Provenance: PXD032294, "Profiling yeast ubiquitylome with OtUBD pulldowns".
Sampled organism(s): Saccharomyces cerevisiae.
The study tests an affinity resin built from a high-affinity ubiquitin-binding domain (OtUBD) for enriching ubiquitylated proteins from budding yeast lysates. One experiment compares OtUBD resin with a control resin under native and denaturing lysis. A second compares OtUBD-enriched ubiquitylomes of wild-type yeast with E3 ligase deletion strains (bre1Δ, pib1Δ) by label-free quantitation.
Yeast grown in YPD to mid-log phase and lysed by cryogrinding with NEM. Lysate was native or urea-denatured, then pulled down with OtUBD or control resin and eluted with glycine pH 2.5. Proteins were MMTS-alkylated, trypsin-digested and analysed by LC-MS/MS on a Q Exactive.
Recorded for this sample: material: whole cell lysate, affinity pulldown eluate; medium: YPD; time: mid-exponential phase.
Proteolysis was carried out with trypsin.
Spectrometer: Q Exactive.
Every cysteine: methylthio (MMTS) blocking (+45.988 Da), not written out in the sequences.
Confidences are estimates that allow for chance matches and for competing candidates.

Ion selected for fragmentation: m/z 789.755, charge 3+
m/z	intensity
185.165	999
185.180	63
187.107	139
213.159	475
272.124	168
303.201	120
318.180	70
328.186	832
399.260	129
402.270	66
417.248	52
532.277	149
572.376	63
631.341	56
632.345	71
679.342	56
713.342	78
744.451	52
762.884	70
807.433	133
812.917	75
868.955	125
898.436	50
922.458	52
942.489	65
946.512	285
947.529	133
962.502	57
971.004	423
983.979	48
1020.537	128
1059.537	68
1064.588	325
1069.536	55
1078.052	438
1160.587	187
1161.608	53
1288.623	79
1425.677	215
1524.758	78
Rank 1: LVDVGFLVVHQTHDKEQQFK
Confidence in the match: almost certain
Next best: -
PTMs: none
Monoisotopic mass: 2366.2383 Da
Share of listed intensity explained: 73%
Source protein: Phosphatidylinositol-3-phosphatase SAC1 (SAC1, P32368)
Residues: 585-604
Organism: Saccharomyces cerevisiae
Measured neutral mass: 2366.243 Da
Order not shown by the fragments: L1-V2, L7-V8, E16-K20
Assigned peaks: 679.342 [y5]; 807.433 [y6]; 922.458 [y7]; 1059.537 [y8]; 1160.587 [y9]; 1288.623 [y10]; 1425.677 [y11]; 713.342 [y11++]; 1524.758 [y12]; 762.884 [y12++]; 868.955 [y14++]; 942.489 [y15++]; 971.004 [y16++]; 1020.537 [y17++]; 1078.052 [y18++]; 213.159 [b2]; 328.186 [b3]; 631.341 [b6]; 962.502 [y16-NH3++]; 1069.536 [y18-NH3++]; 185.165 [a2]; 272.124 [int DVG]; 318.180 [int GFL]; 417.248 [int VGFL]